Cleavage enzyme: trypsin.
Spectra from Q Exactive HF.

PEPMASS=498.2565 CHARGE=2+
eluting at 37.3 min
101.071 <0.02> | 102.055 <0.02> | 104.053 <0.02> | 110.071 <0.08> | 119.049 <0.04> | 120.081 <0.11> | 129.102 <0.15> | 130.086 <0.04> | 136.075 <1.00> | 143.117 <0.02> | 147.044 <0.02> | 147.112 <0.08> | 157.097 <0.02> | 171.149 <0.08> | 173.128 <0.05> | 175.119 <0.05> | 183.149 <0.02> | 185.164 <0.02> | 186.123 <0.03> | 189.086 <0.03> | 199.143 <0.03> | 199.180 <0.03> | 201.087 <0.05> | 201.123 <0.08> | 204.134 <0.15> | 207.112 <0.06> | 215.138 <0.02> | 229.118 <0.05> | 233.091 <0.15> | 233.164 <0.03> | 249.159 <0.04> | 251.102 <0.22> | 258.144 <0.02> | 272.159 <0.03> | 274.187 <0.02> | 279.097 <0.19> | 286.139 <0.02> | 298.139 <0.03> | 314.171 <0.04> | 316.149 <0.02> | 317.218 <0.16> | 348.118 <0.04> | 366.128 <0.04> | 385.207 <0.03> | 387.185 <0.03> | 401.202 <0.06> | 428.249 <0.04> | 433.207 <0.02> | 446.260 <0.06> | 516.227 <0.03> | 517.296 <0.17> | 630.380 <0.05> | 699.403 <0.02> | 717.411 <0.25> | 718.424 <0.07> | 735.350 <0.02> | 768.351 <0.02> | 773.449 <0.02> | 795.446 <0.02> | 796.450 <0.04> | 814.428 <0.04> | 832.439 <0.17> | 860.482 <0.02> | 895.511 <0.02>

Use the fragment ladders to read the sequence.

Taking the precursor at m/z 498.2565 with its charge of 2+, we get a neutral mass of 994.498 Da.

y series, read from the C-terminus, beginning at water plus a proton (19.018):
y1 147.112: +128.094 = K
y2 204.134: +57.022 = G
y3 317.218: +113.084 = L/I
y4 446.260: +129.042 = E
y5 517.296: +71.036 = A
y6 630.380: +113.084 = L/I
y7 717.411: +87.031 = S
y8 832.439: +115.028 = D
Last y ion to MH+: 163.07 = Y

We read the b series from the N-terminus, starting from a proton (1.007):
b2 279.097: +278.090 = a gap (could be D + Y, or F + M, or M + M(+15.99), in either order)
b3 366.128: +87.031 = S

The peptide in the match is YDSLAELGK, at 994.497 Da by calculation. Telling L from I takes more than these masses.

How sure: confident
Peaks accounted for:
147.11 → y1
204.13 → y2
317.22 → y3
446.26 → y4
517.30 → y5
630.38 → y6
717.41 → y7
832.44 → y8
279.10 → b2
366.13 → b3
129.10 → y1-H2O
130.09 → y1-NH3
186.12 → y2-H2O
428.25 → y4-H2O
699.40 → y7-H2O
814.43 → y8-H2O
348.12 → b3-H2O
251.10 → a2
173.13 → SL-CO internal
201.09 → AE internal
201.12 → SL internal
272.16 → SLA internal
298.14 → DSL-H2O internal
314.17 → LAE internal
316.15 → DSL internal
387.19 → DSLA internal
401.20 → SLAE internal
102.06 → imm(E)
136.08 → imm(Y)